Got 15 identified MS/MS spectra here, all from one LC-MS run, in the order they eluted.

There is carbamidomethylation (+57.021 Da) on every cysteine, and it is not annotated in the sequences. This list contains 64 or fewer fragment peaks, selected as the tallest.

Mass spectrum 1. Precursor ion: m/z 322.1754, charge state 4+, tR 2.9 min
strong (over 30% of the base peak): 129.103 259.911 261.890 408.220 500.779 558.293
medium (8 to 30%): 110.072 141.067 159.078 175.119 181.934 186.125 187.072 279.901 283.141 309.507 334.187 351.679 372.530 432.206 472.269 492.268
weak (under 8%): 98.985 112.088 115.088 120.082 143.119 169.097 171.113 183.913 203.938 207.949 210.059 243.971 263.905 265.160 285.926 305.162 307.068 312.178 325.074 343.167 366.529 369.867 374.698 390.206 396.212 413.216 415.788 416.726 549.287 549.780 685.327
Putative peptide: VADGKLNRPCR [99%]
Molecular formula: C52H92N20O16S
Precursor mass error: +0.3 ppm
Fragment assignments:
m/z 112.088: Imm-R-NH3
m/z 143.119: a_2
m/z 159.078: AD-CO internal
m/z 171.113: b_2
m/z 175.119: y_1
m/z 186.125: GK internal
m/z 187.072: AD internal
m/z 334.187: y_8+++
m/z 343.167: b_4
m/z 351.679: y_5++
m/z 372.530: y_9+++
m/z 396.212: y_10+++
m/z 408.220: y_6++
m/z 432.206: y_3
m/z 472.269: y_7++
m/z 492.268: y_8-NH3++
m/z 500.779: y_8++
m/z 549.287: y_9-H2O++
m/z 549.780: y_9-NH3++
m/z 558.293: y_9++
m/z 685.327: y_5-NH3

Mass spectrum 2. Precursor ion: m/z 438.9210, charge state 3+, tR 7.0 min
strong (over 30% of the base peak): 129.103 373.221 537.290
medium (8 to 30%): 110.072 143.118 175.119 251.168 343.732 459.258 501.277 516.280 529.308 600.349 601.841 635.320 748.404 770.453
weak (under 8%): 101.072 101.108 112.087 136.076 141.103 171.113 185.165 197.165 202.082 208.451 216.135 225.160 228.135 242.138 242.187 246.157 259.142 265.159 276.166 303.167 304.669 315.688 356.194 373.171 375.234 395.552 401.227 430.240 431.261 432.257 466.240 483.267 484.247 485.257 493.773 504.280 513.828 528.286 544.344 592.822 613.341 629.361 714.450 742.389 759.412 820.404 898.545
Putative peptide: LKSNIEEVRAR [99%]
Molecular formula: C55H99N19O18
Precursor mass error: -0.3 ppm
Fragment assignments:
m/z 101.108: Imm-K
m/z 112.087: Imm-R-NH3
m/z 175.119: y_1
m/z 225.160: b_2-NH3
m/z 242.187: b_2
m/z 246.157: y_2
m/z 251.168: y_4++
m/z 315.688: y_5++
m/z 401.227: y_10+++
m/z 485.257: y_8-NH3++
m/z 493.773: y_8++
m/z 528.286: y_9-H2O++
m/z 537.290: y_9++
m/z 592.822: y_10-NH3++
m/z 613.341: y_5-NH3
m/z 742.389: y_6-NH3
m/z 759.412: y_6

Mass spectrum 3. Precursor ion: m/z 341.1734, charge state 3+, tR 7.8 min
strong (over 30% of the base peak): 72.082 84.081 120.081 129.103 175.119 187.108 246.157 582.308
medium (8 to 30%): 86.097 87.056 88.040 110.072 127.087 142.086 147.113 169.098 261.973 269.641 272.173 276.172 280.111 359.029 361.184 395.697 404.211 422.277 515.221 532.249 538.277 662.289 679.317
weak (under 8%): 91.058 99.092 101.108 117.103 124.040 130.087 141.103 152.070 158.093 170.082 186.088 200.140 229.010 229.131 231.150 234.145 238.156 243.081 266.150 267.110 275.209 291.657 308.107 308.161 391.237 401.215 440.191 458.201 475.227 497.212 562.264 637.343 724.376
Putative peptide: DVKFGNDAR [99%]
Molecular formula: C43H68N14O15
Precursor mass error: -0.5 ppm
Fragment assignments:
m/z 72.082: Imm-V
m/z 84.081: Imm-K-NH3
m/z 87.056: Imm-N
m/z 88.040: a_1
m/z 101.108: Imm-K
m/z 120.081: Imm-F
m/z 158.093: y_1-NH3
m/z 175.119: y_1
m/z 187.108: a_2
m/z 229.131: y_2-NH3
m/z 246.157: y_2
m/z 276.172: KF internal
m/z 361.184: y_3
m/z 395.697: y_7-NH3++
m/z 404.211: y_7++
m/z 458.201: y_4-NH3
m/z 475.227: y_4
m/z 515.221: y_5-NH3
m/z 532.249: y_5
m/z 662.289: y_6-NH3
m/z 679.317: y_6

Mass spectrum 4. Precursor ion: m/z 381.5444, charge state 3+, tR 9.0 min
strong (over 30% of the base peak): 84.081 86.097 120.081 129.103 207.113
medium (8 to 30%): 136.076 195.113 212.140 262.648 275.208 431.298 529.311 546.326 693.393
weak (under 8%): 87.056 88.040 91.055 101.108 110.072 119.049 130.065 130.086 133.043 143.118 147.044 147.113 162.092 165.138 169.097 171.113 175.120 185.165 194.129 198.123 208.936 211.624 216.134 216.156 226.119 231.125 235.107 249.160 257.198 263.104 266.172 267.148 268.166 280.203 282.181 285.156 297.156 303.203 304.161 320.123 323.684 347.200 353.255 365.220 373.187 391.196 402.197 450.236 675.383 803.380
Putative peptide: SKSFFDGVKK [99%]
Molecular formula: C53H83N13O15
Precursor mass error: -1.6 ppm
Fragment assignments:
m/z 84.081: Imm-K-NH3
m/z 88.040: Imm-D
m/z 101.108: Imm-K
m/z 120.081: Imm-F
m/z 129.103: y_1-H2O
m/z 130.086: y_1-NH3
m/z 147.113: y_1
m/z 198.123: b_2-H2O
m/z 216.134: b_2
m/z 216.156: y_4++
m/z 257.198: y_2-H2O
m/z 275.208: y_2
m/z 285.156: b_3-H2O
m/z 320.123: FDG internal
m/z 347.200: y_6++
m/z 431.298: y_4
m/z 450.236: b_4
m/z 546.326: y_5
m/z 675.383: y_6-H2O
m/z 693.393: y_6

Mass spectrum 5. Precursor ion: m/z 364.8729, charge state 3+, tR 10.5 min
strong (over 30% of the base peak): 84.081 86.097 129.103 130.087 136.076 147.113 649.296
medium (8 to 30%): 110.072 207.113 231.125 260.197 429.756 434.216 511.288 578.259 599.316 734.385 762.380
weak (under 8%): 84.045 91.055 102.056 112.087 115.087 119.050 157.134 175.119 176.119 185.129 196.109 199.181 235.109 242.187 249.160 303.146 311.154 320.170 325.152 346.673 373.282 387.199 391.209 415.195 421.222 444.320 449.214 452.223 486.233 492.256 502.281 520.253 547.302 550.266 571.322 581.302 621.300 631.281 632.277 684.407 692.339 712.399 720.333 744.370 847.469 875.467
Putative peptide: AYREEAIIK [99%]
Molecular formula: C49H81N13O15
Precursor mass error: -0.6 ppm
Fragment assignments:
m/z 84.045: Imm-E-H2O
m/z 84.081: Imm-K-NH3
m/z 86.097: Imm-L/I
m/z 102.056: Imm-E
m/z 112.087: Imm-R-NH3
m/z 129.103: y_1-H2O
m/z 130.087: y_1-NH3
m/z 136.076: Imm-Y
m/z 147.113: y_1
m/z 157.134: AI-CO internal
m/z 185.129: AI internal
m/z 196.109: b_3++
m/z 207.113: a_2
m/z 235.109: b_2
m/z 242.187: y_2-H2O
m/z 260.197: y_2
m/z 320.170: YR internal
m/z 325.152: b_5++
m/z 373.282: y_3
m/z 391.209: b_3
m/z 415.195: REE internal
m/z 429.756: y_7++
m/z 444.320: y_4
m/z 449.214: YRE internal
m/z 486.233: REEA internal
m/z 492.256: a_4
m/z 502.281: y_8-H2O++
m/z 511.288: y_8++
m/z 520.253: b_4
m/z 578.259: YREE internal
m/z 621.300: a_5
m/z 631.281: b_5-H2O
m/z 649.296: b_5
m/z 692.339: a_6
m/z 720.333: b_6

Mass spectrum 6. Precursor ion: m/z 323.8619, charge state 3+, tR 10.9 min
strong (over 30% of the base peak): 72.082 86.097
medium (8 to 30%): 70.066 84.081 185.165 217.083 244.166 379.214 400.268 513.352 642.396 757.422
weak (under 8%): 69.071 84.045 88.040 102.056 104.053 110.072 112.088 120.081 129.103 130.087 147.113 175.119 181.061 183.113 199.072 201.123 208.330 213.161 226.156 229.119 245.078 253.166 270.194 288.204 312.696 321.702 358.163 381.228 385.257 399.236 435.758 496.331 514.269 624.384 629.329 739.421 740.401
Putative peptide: VIDELRPK [99%]
Molecular formula: C43H76N12O13
Precursor mass error: -1.7 ppm
Fragment assignments:
m/z 70.066: Imm-P
m/z 72.082: Imm-V
m/z 84.045: Imm-E-H2O
m/z 84.081: Imm-K-NH3
m/z 86.097: Imm-L/I
m/z 88.040: Imm-D
m/z 102.056: Imm-E
m/z 112.088: Imm-R-NH3
m/z 129.103: y_1-H2O
m/z 130.087: y_1-NH3
m/z 147.113: y_1
m/z 185.165: a_2
m/z 201.123: ID-CO internal
m/z 213.161: b_2
m/z 217.083: DE-CO internal
m/z 226.156: y_2-H2O
m/z 229.119: ID internal
m/z 244.166: y_2
m/z 245.078: DE internal
m/z 270.194: LR internal
m/z 312.696: y_5-H2O++
m/z 321.702: y_5++
m/z 358.163: IDE internal
m/z 379.214: y_6++
m/z 381.228: ELR-H2O internal
m/z 399.236: ELR internal
m/z 400.268: y_3
m/z 435.758: y_7++
m/z 496.331: y_4-NH3
m/z 513.352: y_4
m/z 624.384: y_5-H2O
m/z 642.396: y_5
m/z 740.401: y_6-NH3
m/z 757.422: y_6

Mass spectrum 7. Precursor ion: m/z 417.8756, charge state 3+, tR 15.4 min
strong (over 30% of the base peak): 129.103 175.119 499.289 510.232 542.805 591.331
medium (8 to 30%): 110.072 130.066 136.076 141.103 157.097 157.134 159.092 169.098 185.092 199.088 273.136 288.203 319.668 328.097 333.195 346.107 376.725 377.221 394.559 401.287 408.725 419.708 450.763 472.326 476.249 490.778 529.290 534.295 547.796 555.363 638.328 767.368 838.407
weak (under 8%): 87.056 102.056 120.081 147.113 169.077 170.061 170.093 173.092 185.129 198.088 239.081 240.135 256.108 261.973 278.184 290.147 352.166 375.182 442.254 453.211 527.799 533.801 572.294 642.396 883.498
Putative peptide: NWLAEKGYDR [99%]
Molecular formula: C56H82N16O17
Precursor mass error: +0.5 ppm
Fragment assignments:
m/z 87.056: a_1
m/z 102.056: Imm-E
m/z 136.076: Imm-Y
m/z 159.092: Imm-W
m/z 175.119: y_1
m/z 273.136: a_2
m/z 290.147: y_2
m/z 319.668: y_5++
m/z 375.182: y_6-H2O++
m/z 419.708: y_7++
m/z 453.211: y_3
m/z 476.249: y_8++
m/z 510.232: y_4
m/z 638.328: y_5
m/z 767.368: y_6
m/z 838.407: y_7

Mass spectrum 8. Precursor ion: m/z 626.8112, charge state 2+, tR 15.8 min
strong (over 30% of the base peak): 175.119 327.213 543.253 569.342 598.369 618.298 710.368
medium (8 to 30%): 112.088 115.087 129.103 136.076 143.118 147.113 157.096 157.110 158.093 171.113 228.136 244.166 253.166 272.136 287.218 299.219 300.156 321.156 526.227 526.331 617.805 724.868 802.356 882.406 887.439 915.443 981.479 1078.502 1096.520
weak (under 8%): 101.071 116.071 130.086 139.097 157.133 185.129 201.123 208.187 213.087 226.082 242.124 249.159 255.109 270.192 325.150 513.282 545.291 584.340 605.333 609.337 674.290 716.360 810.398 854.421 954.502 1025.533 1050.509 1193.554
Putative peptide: RDVGDMQLYR [99%]
Molecular formula: C52H85N17O17S
Precursor mass error: +3.9 ppm
Fragment assignments:
m/z 101.071: Imm-Q
m/z 112.088: Imm-R-NH3
m/z 129.103: VG-CO internal
m/z 136.076: Imm-Y
m/z 157.096: VG internal
m/z 157.110: y_1-H2O
m/z 158.093: y_1-NH3
m/z 175.119: y_1
m/z 255.109: b_2-NH3
m/z 272.136: b_2
m/z 321.156: y_2-NH3
m/z 526.227: b_5-NH3
m/z 543.253: b_5
m/z 617.805: precursor-H2O++
m/z 618.298: precursor-NH3++
m/z 674.290: b_6
m/z 710.368: y_5
m/z 802.356: b_7
m/z 882.406: y_7
m/z 887.439: a_8
m/z 915.443: b_8
m/z 981.479: y_8
m/z 1050.509: a_9
m/z 1078.502: b_9
m/z 1096.520: y_9

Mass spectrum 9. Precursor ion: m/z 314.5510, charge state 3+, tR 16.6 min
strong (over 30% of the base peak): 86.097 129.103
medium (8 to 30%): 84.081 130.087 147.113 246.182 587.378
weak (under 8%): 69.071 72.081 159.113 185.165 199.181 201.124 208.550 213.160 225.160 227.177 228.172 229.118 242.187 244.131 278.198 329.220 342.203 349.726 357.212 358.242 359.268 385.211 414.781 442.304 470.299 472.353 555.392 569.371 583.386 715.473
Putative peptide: ILKDIIVK [99%]
Molecular formula: C45H84N10O11
Precursor mass error: -1.0 ppm
Fragment assignments:
m/z 72.081: Imm-V
m/z 84.081: Imm-K-NH3
m/z 86.097: Imm-L/I
m/z 129.103: y_1-H2O
m/z 130.087: y_1-NH3
m/z 147.113: y_1
m/z 185.165: IV-CO internal
m/z 199.181: a_2
m/z 201.124: DI-CO internal
m/z 213.160: IV internal
m/z 227.177: b_2
m/z 228.172: y_2-H2O
m/z 229.118: DI internal
m/z 242.187: LK internal
m/z 244.131: KD internal
m/z 246.182: y_2
m/z 342.203: DII internal
m/z 349.726: y_6-NH3++
m/z 357.212: LKD internal
m/z 358.242: y_6++
m/z 359.268: y_3
m/z 414.781: y_7++
m/z 442.304: a_4
m/z 470.299: b_4
m/z 472.353: y_4
m/z 555.392: a_5
m/z 569.371: y_5-H2O
m/z 583.386: b_5
m/z 587.378: y_5
m/z 715.473: y_6

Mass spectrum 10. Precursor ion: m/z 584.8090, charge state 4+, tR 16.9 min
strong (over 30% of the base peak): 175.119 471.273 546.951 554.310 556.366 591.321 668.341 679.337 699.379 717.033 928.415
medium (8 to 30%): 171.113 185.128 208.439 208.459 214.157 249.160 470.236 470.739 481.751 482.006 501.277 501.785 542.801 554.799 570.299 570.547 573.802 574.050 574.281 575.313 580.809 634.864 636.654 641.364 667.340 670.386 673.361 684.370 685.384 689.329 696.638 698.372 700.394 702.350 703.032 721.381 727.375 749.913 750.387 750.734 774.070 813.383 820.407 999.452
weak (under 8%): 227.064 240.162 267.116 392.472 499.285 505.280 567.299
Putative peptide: AVIEREFRPGIETTERNYR [90%]
Molecular formula: C101H162N32O32
Precursor mass error: +1.5 ppm
Fragment assignments:
m/z 171.113: b_2
m/z 175.119: y_1
m/z 470.236: y_7++
m/z 470.739: y_7++ M+1
m/z 501.277: b_8++
m/z 546.951: y_13+++
m/z 634.864: b_11++
m/z 668.341: y_11++
m/z 670.386: a_6
m/z 698.372: b_6
m/z 699.379: b_12++
m/z 721.381: b_18+++
m/z 749.913: b_13++
m/z 820.407: y_6-H2O

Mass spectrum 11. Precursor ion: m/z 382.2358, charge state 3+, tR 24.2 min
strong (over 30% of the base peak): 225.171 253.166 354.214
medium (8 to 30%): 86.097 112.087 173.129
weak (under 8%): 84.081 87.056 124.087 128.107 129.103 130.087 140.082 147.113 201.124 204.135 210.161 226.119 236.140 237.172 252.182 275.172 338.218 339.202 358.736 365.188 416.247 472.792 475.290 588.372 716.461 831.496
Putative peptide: SIIDKLSLAGK [99%]
Molecular formula: C51H93N13O16
Precursor mass error: -0.7 ppm
Fragment assignments:
m/z 84.081: Imm-K-NH3
m/z 86.097: Imm-L/I
m/z 129.103: y_1-H2O
m/z 130.087: y_1-NH3
m/z 147.113: y_1
m/z 173.129: a_2
m/z 201.124: b_2
m/z 204.135: y_2
m/z 275.172: y_3
m/z 358.736: y_7++
m/z 416.247: y_8++
m/z 472.792: y_9++
m/z 475.290: y_5
m/z 588.372: y_6
m/z 716.461: y_7
m/z 831.496: y_8

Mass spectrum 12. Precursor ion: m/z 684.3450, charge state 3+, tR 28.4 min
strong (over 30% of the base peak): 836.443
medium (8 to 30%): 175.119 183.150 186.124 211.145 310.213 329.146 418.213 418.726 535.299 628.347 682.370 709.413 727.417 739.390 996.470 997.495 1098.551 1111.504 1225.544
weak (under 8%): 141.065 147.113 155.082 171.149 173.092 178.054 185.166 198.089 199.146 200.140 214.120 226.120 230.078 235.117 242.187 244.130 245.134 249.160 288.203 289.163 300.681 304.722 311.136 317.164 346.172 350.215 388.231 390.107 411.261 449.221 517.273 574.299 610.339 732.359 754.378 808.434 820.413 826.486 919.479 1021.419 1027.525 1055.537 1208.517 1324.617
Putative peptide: MGKTPIVVNDCPGFFVNR [99%]
Molecular formula: C91H143N25O25S2
Precursor mass error: +0.2 ppm
Fragment assignments:
m/z 155.082: PG internal
m/z 171.149: VV-CO internal
m/z 175.119: y_1
m/z 183.150: PI-CO internal
m/z 186.124: GK internal
m/z 199.146: VV internal
m/z 211.145: PI internal
m/z 214.120: VN internal
m/z 230.078: ND internal
m/z 289.163: y_2
m/z 310.213: PIV internal
m/z 317.164: b_3
m/z 329.146: VND internal
m/z 388.231: y_3
m/z 390.107: NDC internal
m/z 411.261: TPIV internal
m/z 418.213: b_4
m/z 418.726: y_7++
m/z 449.221: PGFF internal
m/z 535.299: y_4
m/z 610.339: b_6-H2O
m/z 628.347: b_6
m/z 682.370: y_5
m/z 709.413: b_7-H2O
m/z 727.417: b_7
m/z 739.390: y_6
m/z 826.486: b_8
m/z 836.443: y_7
m/z 996.470: y_8
m/z 1111.504: y_9
m/z 1208.517: y_10-NH3
m/z 1225.544: y_10
m/z 1324.617: y_11

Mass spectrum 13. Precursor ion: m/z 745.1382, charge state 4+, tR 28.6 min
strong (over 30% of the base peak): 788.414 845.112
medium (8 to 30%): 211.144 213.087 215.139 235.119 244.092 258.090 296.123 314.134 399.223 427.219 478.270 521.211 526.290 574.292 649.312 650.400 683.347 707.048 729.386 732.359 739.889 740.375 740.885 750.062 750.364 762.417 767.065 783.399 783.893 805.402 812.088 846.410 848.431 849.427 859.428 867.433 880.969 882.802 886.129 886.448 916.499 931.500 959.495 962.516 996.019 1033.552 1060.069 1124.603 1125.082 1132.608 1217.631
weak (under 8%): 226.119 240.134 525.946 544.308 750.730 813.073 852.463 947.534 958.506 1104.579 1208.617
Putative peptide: ETTIVWEKETGKPIYNAIVWQCRR [99%]
Molecular formula: C134H209N37O38S
Precursor mass error: -1.4 ppm
Fragment assignments:
m/z 211.144: PI internal
m/z 213.087: b_2-H2O
m/z 215.139: TI internal
m/z 314.134: b_3-H2O
m/z 427.219: b_4-H2O
m/z 525.946: y_12+++
m/z 526.290: b_5-H2O
m/z 683.347: y_10++
m/z 707.048: y_17+++
m/z 739.889: y_11++
m/z 740.885: precursor-NH3++++
m/z 750.062: y_18+++
m/z 788.414: y_12++
m/z 812.088: y_19+++
m/z 845.112: y_20+++
m/z 852.463: y_13++
m/z 859.428: b_7
m/z 880.969: y_14++
m/z 882.802: y_21+++
m/z 931.500: y_15++
m/z 996.019: y_16++
m/z 1060.069: y_17++
m/z 1208.617: y_19-H2O++
m/z 1217.631: y_19++

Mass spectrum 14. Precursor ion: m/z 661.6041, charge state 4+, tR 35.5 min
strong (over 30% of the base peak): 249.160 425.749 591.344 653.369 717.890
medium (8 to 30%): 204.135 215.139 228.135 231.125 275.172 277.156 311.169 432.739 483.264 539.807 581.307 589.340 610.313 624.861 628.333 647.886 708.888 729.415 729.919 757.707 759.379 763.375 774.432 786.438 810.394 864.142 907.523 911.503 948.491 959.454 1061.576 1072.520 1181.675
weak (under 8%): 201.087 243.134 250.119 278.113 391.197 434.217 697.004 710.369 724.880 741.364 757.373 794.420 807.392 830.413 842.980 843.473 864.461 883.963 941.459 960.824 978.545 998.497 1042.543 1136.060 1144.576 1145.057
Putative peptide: EKVEAAMAELNYIPNRVAQQLAGK [90%]
Molecular formula: C115H191N33O36S
Precursor mass error: +0.9 ppm
Fragment assignments:
m/z 204.135: y_2
m/z 275.172: y_3
m/z 391.197: LNY internal
m/z 591.344: y_11++
m/z 628.333: b_6
m/z 647.886: y_12++
m/z 729.415: y_13++
m/z 729.919: y_13++ M+1
m/z 741.364: b_7-H2O
m/z 759.379: b_7
m/z 786.438: y_14++
m/z 830.413: b_8
m/z 842.980: y_15++
m/z 959.454: b_9
m/z 1181.675: y_11

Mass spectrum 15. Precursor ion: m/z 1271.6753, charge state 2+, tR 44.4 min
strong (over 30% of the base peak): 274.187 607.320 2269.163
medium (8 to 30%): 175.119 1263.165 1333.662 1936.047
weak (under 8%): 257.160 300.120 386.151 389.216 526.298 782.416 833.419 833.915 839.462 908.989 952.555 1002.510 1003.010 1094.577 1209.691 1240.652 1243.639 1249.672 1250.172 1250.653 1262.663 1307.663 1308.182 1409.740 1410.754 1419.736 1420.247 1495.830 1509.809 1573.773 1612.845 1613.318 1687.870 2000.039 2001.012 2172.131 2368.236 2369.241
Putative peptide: GAVQGIAELITRPGLMNVDFADVR [90%]
Molecular formula: C111H184N32O34S
Precursor mass error: -0.5 ppm
Fragment assignments:
m/z 175.119: y_1
m/z 257.160: y_2-NH3
m/z 274.187: y_2
m/z 389.216: y_3
m/z 526.298: b_6
m/z 607.320: y_5
m/z 839.462: b_9
m/z 908.989: y_16++
m/z 952.555: b_10
m/z 1209.691: b_12
m/z 1262.663: precursor-H2O++
m/z 1263.165: precursor-NH3++
m/z 1333.662: y_12
m/z 1573.773: y_14-NH3
m/z 1936.047: b_19
m/z 2000.039: y_18-NH3
m/z 2269.163: b_22
m/z 2368.236: b_23
m/z 2369.241: b_23 M+1

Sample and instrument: The protein sample was treated with trypsin for digestion. How were the spectra acquired? On Q Exactive, using HCD.